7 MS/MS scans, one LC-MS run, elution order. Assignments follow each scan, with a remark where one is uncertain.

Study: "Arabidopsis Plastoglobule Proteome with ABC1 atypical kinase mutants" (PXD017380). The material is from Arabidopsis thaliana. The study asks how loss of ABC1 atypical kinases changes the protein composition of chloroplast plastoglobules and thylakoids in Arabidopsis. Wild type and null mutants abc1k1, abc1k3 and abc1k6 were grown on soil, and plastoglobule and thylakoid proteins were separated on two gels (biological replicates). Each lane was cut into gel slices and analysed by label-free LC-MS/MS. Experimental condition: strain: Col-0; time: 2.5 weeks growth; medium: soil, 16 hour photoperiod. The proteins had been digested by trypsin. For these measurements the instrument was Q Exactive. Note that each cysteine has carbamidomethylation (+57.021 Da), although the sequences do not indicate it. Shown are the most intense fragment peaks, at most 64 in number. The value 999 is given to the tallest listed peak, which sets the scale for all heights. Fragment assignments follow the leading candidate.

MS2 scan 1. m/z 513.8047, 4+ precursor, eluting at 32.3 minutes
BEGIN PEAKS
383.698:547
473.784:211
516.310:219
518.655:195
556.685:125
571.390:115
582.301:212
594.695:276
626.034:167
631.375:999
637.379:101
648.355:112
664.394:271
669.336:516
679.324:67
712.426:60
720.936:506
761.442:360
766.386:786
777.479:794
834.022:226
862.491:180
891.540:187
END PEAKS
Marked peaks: {"516.310": "y5", "664.394": "y13²⁺", "720.936": "y14²⁺", "777.479": "y15²⁺", "518.655": "y15³⁺", "834.022": "y16²⁺", "891.540": "y17²⁺", "594.695": "y17³⁺", "637.379": "y18³⁺", "712.426": "y14-NH3²⁺"}
Possible peptides:
1. AAQDILLARAKANSLAQLGK: 0.90
Precursor error: +2.2 ppm; Source protein: Fructose-bisphosphate aldolase 1, chloroplastic (FBA1, Q9SJU4); Protein positions: 359-378; Species: Arabidopsis thaliana

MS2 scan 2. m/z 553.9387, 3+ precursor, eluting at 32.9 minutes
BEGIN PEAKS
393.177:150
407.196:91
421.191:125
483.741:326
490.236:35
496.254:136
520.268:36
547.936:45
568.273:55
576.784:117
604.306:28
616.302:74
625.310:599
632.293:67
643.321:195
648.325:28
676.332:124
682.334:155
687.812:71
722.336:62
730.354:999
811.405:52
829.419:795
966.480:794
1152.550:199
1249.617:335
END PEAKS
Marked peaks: none made
Possible peptides: no reliable match

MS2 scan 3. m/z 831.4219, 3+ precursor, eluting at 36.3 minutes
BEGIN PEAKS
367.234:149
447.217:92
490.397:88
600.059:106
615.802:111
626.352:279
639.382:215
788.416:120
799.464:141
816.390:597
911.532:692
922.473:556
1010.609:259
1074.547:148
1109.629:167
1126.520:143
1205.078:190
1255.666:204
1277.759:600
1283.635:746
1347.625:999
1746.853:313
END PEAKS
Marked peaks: none made
Possible peptides: no reliable match

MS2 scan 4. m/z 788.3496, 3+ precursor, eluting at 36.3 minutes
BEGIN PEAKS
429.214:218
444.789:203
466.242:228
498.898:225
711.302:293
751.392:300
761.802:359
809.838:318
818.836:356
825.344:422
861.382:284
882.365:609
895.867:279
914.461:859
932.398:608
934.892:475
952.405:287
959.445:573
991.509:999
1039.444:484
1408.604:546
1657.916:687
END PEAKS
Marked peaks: none made
Possible peptides: unassigned

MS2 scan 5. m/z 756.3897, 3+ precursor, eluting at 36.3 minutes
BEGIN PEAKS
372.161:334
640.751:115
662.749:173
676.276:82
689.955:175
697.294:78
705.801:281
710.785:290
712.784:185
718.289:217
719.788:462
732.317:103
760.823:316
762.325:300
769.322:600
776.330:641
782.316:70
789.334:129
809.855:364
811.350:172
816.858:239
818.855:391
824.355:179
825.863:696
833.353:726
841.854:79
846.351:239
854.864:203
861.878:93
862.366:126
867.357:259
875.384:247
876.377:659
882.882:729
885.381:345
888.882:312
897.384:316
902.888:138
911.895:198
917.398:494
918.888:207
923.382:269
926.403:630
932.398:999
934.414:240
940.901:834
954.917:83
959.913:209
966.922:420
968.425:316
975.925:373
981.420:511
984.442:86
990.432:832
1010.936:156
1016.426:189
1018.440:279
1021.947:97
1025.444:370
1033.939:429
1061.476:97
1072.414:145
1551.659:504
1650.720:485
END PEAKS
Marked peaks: none made
Possible peptides: unknown

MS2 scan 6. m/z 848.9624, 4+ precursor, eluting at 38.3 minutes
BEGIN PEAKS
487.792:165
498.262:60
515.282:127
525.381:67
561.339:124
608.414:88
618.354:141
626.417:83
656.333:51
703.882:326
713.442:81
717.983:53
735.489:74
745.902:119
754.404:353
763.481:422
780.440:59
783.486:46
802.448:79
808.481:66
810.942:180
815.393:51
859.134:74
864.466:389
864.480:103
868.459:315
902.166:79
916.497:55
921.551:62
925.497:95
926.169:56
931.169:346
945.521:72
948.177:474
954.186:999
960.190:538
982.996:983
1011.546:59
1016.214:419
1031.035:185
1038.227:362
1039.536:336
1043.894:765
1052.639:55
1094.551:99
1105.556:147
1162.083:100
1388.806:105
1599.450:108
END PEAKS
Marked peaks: none made
Possible peptides: no peptide assigned

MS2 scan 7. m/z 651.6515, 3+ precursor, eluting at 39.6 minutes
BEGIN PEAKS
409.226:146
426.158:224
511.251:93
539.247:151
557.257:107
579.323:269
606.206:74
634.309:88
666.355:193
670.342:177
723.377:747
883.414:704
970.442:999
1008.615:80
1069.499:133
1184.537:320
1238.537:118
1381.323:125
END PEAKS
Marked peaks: {"409.226": "y3", "579.323": "y5", "666.355": "y6", "723.377": "y7", "883.414": "y8", "970.442": "y9", "1069.499": "y10", "1184.537": "y11", "557.257": "b6", "670.342": "b7", "426.158": "b5-H2O", "539.247": "b6-H2O"}
Possible peptides:
1. EAEGGLLVDVSCGSGLFSR: 0.99
Precursor error: +0.9 ppm; Source protein: Uncharacterized methyltransferase At2g41040, chloroplastic (At2g41040, Q0WPT7); Protein positions: 182-200; Species: Arabidopsis thaliana